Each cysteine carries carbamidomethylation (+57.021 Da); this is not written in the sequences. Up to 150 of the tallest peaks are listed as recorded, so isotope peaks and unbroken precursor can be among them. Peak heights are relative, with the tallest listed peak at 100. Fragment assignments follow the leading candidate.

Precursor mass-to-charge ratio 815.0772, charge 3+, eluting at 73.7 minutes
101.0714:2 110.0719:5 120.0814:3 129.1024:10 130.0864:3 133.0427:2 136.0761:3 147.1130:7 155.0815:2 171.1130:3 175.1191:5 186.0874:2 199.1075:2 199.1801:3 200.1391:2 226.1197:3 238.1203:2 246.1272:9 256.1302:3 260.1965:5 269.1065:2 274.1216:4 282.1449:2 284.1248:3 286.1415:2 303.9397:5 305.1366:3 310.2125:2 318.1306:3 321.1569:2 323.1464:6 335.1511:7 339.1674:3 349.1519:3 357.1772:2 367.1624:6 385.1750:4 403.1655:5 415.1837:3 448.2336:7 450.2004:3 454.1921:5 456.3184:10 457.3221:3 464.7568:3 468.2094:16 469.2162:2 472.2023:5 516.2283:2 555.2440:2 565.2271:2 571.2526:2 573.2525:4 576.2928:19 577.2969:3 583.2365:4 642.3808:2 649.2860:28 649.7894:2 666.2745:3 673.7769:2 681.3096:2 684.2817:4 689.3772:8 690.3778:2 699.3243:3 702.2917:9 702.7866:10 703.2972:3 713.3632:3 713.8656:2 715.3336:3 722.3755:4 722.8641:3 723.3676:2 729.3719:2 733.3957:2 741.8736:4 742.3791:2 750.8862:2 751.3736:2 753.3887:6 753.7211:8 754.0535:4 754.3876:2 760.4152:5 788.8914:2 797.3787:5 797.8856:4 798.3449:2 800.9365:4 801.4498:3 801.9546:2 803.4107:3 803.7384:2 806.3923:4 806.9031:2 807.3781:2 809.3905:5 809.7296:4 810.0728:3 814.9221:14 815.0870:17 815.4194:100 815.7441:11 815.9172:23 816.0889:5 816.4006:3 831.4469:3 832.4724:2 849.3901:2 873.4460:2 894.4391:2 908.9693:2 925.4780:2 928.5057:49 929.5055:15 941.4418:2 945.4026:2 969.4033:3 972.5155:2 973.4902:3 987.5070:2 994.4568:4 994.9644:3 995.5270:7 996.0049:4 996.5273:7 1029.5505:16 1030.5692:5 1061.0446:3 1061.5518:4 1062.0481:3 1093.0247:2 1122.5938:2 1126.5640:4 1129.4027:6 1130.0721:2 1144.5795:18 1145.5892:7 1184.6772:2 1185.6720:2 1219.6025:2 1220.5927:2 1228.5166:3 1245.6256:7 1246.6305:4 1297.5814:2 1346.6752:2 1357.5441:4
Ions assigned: 147.1130 = y1, 260.1965 = y2, 456.3184 = y4, 1184.6772 = y10, 642.3808 = y11^2, 995.5270 = y17^2, 1061.0446 = y18^2, 753.3887 = y19^3, 186.0874 = b2, 323.1464 = b3, 454.1921 = b4, 994.4568 = b17^2, 129.1024 = y1-H2O, 130.0864 = y1-NH3, 305.1366 = b3-H2O, 101.0714 = Imm-Q, 110.0719 = Imm-H, 120.0814 = Imm-F, 133.0427 = Imm-C(cam), 457.3221 = y4 iso1, 753.7211 = y19^3 iso1, 754.0535 = y19^3 iso2, 754.3876 = y19^3 iso3, 994.9644 = b17^2 iso1, 1061.5518 = y18^2 iso1, 1062.0481 = y18^2 iso2, 1185.6720 = y10 iso1
Sequence: GQHMSEQFSQVNCLNKVPVLK [90%]
Modified residues: only the fixed ones | Formula: C105H171N31O32S2 | Monoisotopic mass: 2442.2148 Da | Error: -2.1 ppm | Share of listed intensity explained: 14% | Backbone bonds with an ion: 8 of 20 | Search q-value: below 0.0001 | Measured neutral mass: 2442.210 Da | Residues whose order the peaks leave open: G1-Q2, S5-Q10, N12-V17, P18-V19

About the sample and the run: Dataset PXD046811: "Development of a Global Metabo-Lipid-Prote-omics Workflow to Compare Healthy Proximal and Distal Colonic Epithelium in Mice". The specimen is from Mus musculus. Experimental condition: genotype: wild type; health: healthy. Digestion: trypsin. Precursors were fragmented using HCD; instrument: Q Exactive HF-X.